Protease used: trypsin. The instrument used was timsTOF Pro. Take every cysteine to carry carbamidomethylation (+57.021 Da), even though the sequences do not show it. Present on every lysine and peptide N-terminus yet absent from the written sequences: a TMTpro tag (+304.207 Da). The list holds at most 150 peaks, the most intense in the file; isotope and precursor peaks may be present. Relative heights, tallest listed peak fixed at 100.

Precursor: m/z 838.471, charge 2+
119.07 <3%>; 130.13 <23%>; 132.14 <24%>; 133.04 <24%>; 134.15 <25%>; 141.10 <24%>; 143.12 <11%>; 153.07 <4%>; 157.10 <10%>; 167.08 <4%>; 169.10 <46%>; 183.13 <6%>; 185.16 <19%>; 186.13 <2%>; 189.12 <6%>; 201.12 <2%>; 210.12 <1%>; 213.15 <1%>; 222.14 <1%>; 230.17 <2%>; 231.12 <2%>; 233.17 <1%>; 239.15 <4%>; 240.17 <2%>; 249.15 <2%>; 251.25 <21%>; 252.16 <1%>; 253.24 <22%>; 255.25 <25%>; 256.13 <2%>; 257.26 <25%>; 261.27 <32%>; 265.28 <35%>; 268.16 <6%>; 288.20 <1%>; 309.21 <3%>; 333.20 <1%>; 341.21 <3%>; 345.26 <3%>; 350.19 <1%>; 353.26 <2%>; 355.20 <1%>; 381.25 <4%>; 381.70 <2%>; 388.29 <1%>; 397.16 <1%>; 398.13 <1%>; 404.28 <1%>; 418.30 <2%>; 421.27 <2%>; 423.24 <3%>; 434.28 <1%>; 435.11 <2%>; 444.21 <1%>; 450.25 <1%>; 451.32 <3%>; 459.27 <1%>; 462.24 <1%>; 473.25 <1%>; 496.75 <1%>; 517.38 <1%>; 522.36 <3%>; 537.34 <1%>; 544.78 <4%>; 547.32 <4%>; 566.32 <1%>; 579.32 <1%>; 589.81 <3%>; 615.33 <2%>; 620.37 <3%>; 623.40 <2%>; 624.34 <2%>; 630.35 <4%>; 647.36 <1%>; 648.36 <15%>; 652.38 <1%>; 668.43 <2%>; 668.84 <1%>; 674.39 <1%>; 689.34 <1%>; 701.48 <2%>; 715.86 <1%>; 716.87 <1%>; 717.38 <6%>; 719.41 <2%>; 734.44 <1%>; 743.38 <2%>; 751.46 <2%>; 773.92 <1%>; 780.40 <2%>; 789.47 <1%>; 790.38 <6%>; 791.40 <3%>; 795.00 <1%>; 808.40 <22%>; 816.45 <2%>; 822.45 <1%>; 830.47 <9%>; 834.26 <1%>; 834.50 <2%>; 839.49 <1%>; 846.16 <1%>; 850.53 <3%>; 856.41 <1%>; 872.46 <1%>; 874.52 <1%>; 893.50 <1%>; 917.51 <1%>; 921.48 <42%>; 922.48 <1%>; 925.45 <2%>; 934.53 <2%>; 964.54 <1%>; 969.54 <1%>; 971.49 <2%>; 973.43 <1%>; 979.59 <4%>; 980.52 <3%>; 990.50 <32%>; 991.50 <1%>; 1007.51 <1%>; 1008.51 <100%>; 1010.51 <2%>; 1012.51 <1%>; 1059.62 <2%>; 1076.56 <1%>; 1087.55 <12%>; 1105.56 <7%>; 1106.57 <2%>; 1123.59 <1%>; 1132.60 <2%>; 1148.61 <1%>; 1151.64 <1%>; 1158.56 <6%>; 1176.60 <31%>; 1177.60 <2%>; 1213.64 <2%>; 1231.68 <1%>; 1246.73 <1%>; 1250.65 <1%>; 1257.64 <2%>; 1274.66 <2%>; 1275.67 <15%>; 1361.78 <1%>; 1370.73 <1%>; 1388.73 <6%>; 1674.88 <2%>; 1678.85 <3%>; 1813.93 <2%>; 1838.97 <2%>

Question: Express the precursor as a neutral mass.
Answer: 1674.927 Da = 2 × (m/z − 1.00728).

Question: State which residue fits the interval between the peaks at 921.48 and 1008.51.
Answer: The interval measures 87.03 and matches serine (S), residue mass 87.03.

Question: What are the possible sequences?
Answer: NAGTCLSPAVIVGL
Confidence: 99%

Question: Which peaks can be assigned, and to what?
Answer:
- 189.12: y2+
- 288.20: y3+
- 668.43: y7+
- 547.32: b3+
- 648.36: b4+
- 808.40: b5+
- 921.48: b6+
- 1008.51: b7+
- 1105.56: b8+
- 1176.60: b9+
- 1275.67: b10+
- 630.35: b4-H2O+
- 790.38: b5-H2O+
- 990.50: b7-H2O+
- 1087.55: b8-H2O+
- 1257.64: b10-H2O+
- 1370.73: b11-H2O+
- 620.37: a4+
- 780.40: a5+
- 980.52: a7+
- 141.10: internal PA-CO
- 169.10: internal PA
- 201.12: internal LS
- 256.13: internal SPA
- 268.16: internal PAV
- 355.20: internal SPAV
- 381.25: internal PAVI
- 537.34: internal PAVIVG
- 133.04: imm(C(cam))
- 130.13: reporter
- 132.14: reporter
- 134.15: reporter
- 922.48: b6+ iso1
- 991.50: b7-H2O+ iso1
- 1106.57: b8+ iso1
- 1177.60: b9+ iso1

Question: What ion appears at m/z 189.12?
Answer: What appears at m/z 189.12 is y2+, namely the last 2 residues (GL), charge 1+.

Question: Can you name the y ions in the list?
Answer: y2, y3 and y7.

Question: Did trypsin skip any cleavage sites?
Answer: None were missed.

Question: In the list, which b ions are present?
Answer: b3, b4, b5, b6, b7, b8, b9 and b10.